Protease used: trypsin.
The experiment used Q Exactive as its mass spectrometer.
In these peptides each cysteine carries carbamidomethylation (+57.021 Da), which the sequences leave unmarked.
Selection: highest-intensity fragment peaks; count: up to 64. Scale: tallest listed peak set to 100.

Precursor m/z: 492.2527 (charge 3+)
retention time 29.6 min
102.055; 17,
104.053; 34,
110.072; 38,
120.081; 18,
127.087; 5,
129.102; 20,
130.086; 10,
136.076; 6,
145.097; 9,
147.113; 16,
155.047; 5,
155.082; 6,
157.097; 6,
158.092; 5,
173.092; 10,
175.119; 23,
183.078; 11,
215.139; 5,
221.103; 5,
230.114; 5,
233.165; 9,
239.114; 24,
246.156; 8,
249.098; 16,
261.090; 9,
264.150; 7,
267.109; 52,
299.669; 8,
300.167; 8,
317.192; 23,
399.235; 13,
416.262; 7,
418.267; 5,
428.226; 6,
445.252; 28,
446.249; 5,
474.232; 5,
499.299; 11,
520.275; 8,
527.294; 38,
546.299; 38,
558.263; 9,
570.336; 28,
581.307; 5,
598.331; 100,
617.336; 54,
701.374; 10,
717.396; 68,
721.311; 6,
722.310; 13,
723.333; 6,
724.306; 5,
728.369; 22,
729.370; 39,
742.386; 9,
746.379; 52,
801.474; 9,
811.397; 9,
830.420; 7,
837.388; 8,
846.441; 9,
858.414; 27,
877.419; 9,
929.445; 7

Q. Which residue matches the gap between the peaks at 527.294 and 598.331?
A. The observed gap, 71.037, agrees with the residue mass of alanine (A), 71.037.

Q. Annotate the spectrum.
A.
m/z 102.055: imm. E
m/z 104.053: imm. M
m/z 127.087: b2-NH3²⁺
m/z 145.097: AT-CO internal
m/z 155.082: AT-H2O internal
m/z 158.092: y1-NH3
m/z 173.092: AT internal
m/z 175.119: y1
m/z 230.114: TQ internal
m/z 246.156: y2
m/z 261.090: ME internal
m/z 264.150: b4²⁺
m/z 299.669: b5²⁺
m/z 300.167: y3-NH3
m/z 317.192: y3
m/z 399.235: b3
m/z 428.226: y4-NH3
m/z 445.252: y4
m/z 499.299: a4
m/z 527.294: b4
m/z 546.299: y5
m/z 570.336: a5
m/z 581.307: b5-NH3
m/z 598.331: b5
m/z 617.336: y6
m/z 701.374: a6
m/z 728.369: y7-H2O
m/z 729.370: b6
m/z 746.379: y7
m/z 830.420: a7
m/z 858.414: b7
m/z 877.419: y8
m/z 929.445: b8

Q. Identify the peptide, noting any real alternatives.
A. RLEQAMEATQAAR - very strong